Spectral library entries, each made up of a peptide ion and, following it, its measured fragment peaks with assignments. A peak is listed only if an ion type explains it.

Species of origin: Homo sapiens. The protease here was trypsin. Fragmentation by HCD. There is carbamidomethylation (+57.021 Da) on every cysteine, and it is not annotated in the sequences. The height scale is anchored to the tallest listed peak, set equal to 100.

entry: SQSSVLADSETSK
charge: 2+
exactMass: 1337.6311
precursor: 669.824
mz_values: [101.071,129.102,130.086,147.113,188.102,198.087,199.071,216.097,234.144,285.118,286.103,303.129,335.191,372.150,390.163,461.236,464.236,471.218,489.231,551.266,584.307,617.300,660.821,661.309,666.293,737.329,850.413,949.483,1036.512,1105.542,1123.546]
intensity_values: [3,7,3,7,6,6,16,100,6,6,4,18,9,18,3,3,4,16,4,16,4,3,7,5,19,52,73,24,27,6,82]
annotation: ["immonium Q","y1-18","y1-17","y1","a2","b2-18","b2-17","b2","y2","b3-18","b3-17","b3","y3","b4-18","b4","a5","y4","b5-18","b5","y5","b6-18","y12-18^2","parent-18^2","parent-17^2","y6","y7","y8","y9","y10","y11-18","y11"]
Confidence: 99%

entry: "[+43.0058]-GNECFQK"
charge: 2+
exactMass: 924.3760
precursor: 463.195
mz_values: [101.035,101.071,102.055,120.081,129.102,130.086,133.043,147.112,215.077,226.082,244.093,257.160,258.144,275.171,276.133,280.111,308.105,327.092,344.119,422.239,436.164,565.242,582.269,693.300,694.290,711.310,808.322,825.349]
intensity_values: [30,12,8,27,46,50,7,100,17,7,8,18,52,23,13,7,7,9,23,32,10,10,51,18,11,40,11,14]
annotation: ["b1","immonium Q","immonium E","immonium F","y1-18","y1-17","immonium C(cam)","y1","b2","internal NE-18","internal NE","y2-18","y2-17","y2","internal FQ","internal CF-28","internal CF","b3-17","b3","y3","internal CFQ","y4-17","y4","y5-18","y5-17","y5","y6-17","y6"]
Confidence: 99%